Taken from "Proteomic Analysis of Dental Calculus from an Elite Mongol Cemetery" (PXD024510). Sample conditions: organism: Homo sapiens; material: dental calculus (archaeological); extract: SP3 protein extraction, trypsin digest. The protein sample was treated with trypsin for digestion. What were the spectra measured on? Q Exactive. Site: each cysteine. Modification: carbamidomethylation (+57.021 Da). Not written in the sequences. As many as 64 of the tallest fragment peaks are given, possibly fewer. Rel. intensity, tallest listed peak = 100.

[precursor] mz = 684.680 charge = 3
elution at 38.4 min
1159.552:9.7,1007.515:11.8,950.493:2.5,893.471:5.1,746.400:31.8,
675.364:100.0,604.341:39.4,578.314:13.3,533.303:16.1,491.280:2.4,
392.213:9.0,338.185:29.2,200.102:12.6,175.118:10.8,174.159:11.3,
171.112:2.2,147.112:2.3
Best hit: SKGLSTGLGDEGGFAPSVGSTK (strong, 90%)
Elemental formula: C87H142N24O33
Calculated monoisotopic mass: 2051.0171 Da
Share of listed intensity explained: 71%
Bond coverage: 9 of 21
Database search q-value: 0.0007
Residues whose order the peaks leave open: S1-E11, G19-T21
Assigned peaks:
1159.552:9.7 <b13>,1007.515:11.8 <y11>,950.493:2.5 <y10>,893.471:5.1 <y9>,746.400:31.8 <y8>,
675.364:100.0 <y7>,604.341:39.4 <?>,578.314:13.3 <y6>,533.303:16.1 <?>,491.280:2.4 <y5>,
392.213:9.0 <y4>,338.185:29.2 <y7^2>,200.102:12.6 <?>,175.118:10.8 <?>,174.159:11.3 <?>,
171.112:2.2 <int(GL)>,147.112:2.3 <y1>